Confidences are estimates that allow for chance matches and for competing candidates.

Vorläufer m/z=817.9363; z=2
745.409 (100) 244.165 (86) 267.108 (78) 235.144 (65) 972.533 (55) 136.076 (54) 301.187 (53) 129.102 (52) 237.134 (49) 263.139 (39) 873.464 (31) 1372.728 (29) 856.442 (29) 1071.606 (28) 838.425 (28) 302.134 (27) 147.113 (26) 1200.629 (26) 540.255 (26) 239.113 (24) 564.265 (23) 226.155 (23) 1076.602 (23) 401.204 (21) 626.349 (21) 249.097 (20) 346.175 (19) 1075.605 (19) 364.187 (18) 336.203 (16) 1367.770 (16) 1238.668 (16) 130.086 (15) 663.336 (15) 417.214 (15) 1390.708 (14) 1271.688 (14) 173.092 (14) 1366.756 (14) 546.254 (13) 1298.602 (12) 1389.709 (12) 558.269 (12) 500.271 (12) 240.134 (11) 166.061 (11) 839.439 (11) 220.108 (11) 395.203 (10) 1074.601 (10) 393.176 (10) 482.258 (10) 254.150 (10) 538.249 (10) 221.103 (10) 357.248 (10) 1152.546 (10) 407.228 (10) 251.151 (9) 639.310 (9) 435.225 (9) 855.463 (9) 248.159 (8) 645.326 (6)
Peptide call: YVTAEVVQPESATIK
Confidence: high
PTMs: none
Formula: C73H119N17O25
Error: +1.1 ppm
Backbone bonds with an ion: 8 of 14
Protein match: Fibronectin type-III domain-containing protein (NEMVEDRAFT_v1g242500, A7S317)
Residues: 204-218
Taxon: Nematostella vectensis
Order not fixed by the main ion series: Y1-V2, P9-I14
Explained peaks:
745.409 (100)[y7] 244.165 (86)[unknown] 267.108 (78)[unknown] 235.144 (65)[a2] 972.533 (55)[y9] 136.076 (54)[Y immonium] 301.187 (53)[unknown] 129.102 (52)[y1-18] 237.134 (49)[unknown] 263.139 (39)[b2] 873.464 (31)[y8] 1372.728 (29)[y13] 856.442 (29)[y8-17] 1071.606 (28)[y10] 838.425 (28)[unknown] 302.134 (27)[TAE internal] 147.113 (26)[y1] 1200.629 (26)[y11] 540.255 (26)[unknown] 239.113 (24)[unknown] 564.265 (23)[b5] 226.155 (23)[unknown] 1076.602 (23)[unknown] 401.204 (21)[VTAE internal] 626.349 (21)[unknown] 249.097 (20)[unknown] 346.175 (19)[b3-18] 1075.605 (19)[unknown] 364.187 (18)[b3] 336.203 (16)[unknown] 1367.770 (16)[unknown] 1238.668 (16)[unknown] 130.086 (15)[y1-17] 663.336 (15)[b6] 417.214 (15)[b4-18] 1390.708 (14)[unknown] 1271.688 (14)[y12] 173.092 (14)[TA internal] 1366.756 (14)[unknown] 546.254 (13)[b5-18] 1298.602 (12)[unknown] 1389.709 (12)[unknown] 558.269 (12)[unknown] 500.271 (12)[unknown] 240.134 (11)[unknown] 166.061 (11)[unknown] 839.439 (11)[unknown] 220.108 (11)[unknown] 395.203 (10)[unknown] 1074.601 (10)[unknown] 393.176 (10)[unknown] 482.258 (10)[unknown] 254.150 (10)[unknown] 538.249 (10)[unknown] 221.103 (10)[unknown] 357.248 (10)[unknown] 1152.546 (10)[unknown] 407.228 (10)[a4] 251.151 (9)[unknown] 639.310 (9)[unknown] 435.225 (9)[b4] 855.463 (9)[y8-18] 248.159 (8)[unknown] 645.326 (6)[b6-18]

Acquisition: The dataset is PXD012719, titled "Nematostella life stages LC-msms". organism=Nematostella vectensis. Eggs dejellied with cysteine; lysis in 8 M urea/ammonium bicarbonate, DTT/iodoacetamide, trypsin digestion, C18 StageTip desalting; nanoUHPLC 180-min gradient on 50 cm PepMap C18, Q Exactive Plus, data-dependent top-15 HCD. Proteolysis was carried out with trypsin. Frag. method: HCD.